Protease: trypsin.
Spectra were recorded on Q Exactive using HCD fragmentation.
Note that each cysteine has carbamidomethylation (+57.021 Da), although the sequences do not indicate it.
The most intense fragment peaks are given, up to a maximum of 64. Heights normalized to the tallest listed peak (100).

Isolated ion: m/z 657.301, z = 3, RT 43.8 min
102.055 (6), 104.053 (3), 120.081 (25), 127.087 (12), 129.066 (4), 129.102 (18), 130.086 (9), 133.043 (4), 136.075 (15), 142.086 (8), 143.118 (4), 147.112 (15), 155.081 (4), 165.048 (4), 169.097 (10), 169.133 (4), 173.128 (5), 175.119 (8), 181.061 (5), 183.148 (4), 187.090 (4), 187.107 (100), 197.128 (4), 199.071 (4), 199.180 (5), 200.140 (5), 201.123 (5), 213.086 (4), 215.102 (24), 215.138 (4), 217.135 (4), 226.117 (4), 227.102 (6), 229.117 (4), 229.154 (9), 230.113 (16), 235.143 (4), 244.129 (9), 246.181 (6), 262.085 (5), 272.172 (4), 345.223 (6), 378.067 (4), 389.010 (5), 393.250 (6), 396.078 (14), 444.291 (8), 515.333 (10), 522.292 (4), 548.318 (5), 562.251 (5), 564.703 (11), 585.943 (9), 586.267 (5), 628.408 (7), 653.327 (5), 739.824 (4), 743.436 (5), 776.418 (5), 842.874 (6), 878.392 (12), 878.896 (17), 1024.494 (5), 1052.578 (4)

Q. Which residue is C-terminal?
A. Lysine (K).

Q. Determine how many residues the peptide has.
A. 17 residues.

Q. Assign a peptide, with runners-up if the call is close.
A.
#1 DVAGCDEAKEEIMEFVK (confidence 99%)

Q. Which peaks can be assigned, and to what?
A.
mz,ion
102.055,immonium E
104.053,immonium M
120.081,immonium F
129.066,internal AG
129.102,y1-H2O
130.086,y1-NH3
133.043,immonium C(cam)
147.112,y1
187.107,a2
197.128,y3^2+
200.140,internal AK
215.102,b2
229.154,y2-NH3
246.181,y2
393.250,y3
522.292,y4
562.251,y14^3+
653.327,y5
842.874,y14^2+
878.392,y15^2+
878.896,y15^2+ iso1
1024.494,y8